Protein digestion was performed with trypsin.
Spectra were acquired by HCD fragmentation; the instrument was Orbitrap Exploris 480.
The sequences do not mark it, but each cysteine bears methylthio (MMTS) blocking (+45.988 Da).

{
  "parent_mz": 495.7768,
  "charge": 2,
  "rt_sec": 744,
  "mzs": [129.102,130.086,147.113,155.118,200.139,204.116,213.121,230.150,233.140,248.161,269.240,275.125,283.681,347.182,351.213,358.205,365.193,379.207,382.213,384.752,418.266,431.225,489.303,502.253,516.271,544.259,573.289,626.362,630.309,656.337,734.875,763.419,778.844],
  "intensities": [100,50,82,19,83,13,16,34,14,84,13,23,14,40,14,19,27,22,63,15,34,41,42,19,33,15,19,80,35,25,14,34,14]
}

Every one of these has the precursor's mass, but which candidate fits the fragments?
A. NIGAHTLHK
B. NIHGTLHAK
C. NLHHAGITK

NLHHAGITK, choice C. Looking at matched b and y ions, we get 3 for A, 5 for B and 11 for C.

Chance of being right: 0.99
What each peak is: y1-H2O at 129.102; y1-NH3 at 130.086; y1 at 147.113; a2 at 200.139; y2-H2O at 230.150; y2 at 248.161; HH internal at 275.125; b3-H2O at 347.182; b3 at 365.193; HAGI internal at 379.207; y7^2 at 382.213; y4 at 418.266; y5 at 489.303; b4 at 502.253; b5 at 573.289; y6 at 626.362; b6 at 630.309; y7 at 763.419